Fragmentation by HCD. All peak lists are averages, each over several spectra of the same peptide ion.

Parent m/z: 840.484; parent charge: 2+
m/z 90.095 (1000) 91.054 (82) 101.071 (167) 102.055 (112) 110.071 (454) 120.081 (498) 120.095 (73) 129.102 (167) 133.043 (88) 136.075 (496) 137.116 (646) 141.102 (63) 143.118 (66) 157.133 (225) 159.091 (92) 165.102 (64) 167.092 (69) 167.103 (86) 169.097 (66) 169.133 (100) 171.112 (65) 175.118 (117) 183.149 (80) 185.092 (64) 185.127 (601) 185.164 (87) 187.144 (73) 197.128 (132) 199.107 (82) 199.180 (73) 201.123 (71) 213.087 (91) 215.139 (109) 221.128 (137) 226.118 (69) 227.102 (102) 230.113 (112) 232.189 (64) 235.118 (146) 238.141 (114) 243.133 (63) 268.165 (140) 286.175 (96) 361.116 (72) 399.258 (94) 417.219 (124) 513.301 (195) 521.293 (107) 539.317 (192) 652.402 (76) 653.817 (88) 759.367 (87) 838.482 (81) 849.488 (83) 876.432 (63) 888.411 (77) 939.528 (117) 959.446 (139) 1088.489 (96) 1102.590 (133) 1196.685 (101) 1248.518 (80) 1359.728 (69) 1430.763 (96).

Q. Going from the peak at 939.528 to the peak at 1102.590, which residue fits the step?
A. Measured gap 163.062 versus residue mass 163.063: a match to tyrosine (Y).

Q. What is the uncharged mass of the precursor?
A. 1678.953 Da, which is the difference m/z − 1.00728 multiplied by 2.

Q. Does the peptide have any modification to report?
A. Yes - a heavy SILAC label on K1 and a heavy SILAC label on R15.

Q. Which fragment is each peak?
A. {"185.127": "y1 +R(+10)", "539.317": "y5", "652.402": "y6 +L", "838.482": "y7 +W", "939.528": "y8 +T", "1102.590": "y9 +Y", "1359.728": "y12 +SGL", "1430.763": "y13 +A", "232.189": "b2-H2O", "136.075": "Y immonium", "159.091": "W immonium"}

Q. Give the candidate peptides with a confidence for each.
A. {"K(+8)LASGLYTWLPTGVR(+10)": 0.99}

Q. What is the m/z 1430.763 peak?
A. m/z 1430.763 is labelled y13, which refers to the last 13 residues (ASGLYTWLPTGVR), charge 1+.

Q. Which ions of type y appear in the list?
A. y1, y5, y6, y7, y8, y9, y12 and y13.

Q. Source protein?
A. Proline--tRNA ligase (proS, P16659), residues 34 to 48.